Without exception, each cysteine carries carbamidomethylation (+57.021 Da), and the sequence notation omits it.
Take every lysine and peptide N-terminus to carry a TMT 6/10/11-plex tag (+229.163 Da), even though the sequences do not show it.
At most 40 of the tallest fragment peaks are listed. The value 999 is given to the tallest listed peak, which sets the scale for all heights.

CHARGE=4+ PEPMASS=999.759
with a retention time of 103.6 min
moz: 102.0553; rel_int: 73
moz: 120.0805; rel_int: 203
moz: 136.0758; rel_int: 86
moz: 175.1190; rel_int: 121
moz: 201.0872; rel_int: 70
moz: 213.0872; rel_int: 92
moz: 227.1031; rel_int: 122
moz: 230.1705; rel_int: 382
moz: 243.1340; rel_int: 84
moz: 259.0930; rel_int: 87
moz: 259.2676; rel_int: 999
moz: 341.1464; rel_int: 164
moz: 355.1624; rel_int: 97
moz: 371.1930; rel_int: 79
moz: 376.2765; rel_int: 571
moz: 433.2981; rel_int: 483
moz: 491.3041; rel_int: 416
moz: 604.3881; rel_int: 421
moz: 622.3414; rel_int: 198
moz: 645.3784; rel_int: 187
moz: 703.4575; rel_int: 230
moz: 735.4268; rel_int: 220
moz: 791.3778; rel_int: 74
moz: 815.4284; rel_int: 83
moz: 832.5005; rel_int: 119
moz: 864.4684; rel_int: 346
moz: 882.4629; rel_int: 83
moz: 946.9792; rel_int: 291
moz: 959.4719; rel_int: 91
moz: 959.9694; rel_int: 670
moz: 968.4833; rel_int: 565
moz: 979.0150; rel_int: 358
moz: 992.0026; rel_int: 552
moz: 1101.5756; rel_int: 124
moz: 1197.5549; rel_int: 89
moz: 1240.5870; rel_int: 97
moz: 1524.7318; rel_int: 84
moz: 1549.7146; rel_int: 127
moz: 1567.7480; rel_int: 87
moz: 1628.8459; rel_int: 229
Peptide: TYQLENTCFATINPEQPDQLLEEEAEVIDK, 0.90
Modifications: only the fixed ones; Chemical formula: C169[13C]8H277N39[15N]2O61S; Calculated monoisotopic mass: 3994.9763 Da; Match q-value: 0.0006; From protein: Fructose-1,6-bisphosphatase class 3 (fbp, Q45597); Location: 347-376; Observed mass: 3995.007 Da
Fragment assignments: 102.06 is immonium E | 120.08 is immonium F | 136.08 is immonium Y | 230.17 is whole tag | 341.15 is NPE internal | 355.16 is PEQ internal | 371.19 is QLE internal | 376.28 is y1 | 491.30 is y2 | 604.39 is y3 | 622.34 is b3 | 703.46 is y4 | 735.43 is b4 | 832.50 is y5 | 864.47 is b5

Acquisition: The sample material stems from Bacillus subtilis PY79. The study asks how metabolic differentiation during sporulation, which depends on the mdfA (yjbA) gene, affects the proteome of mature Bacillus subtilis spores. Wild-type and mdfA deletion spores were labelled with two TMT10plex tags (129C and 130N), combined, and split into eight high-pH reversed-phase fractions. Protease: trypsin. The instrument was Orbitrap Fusion.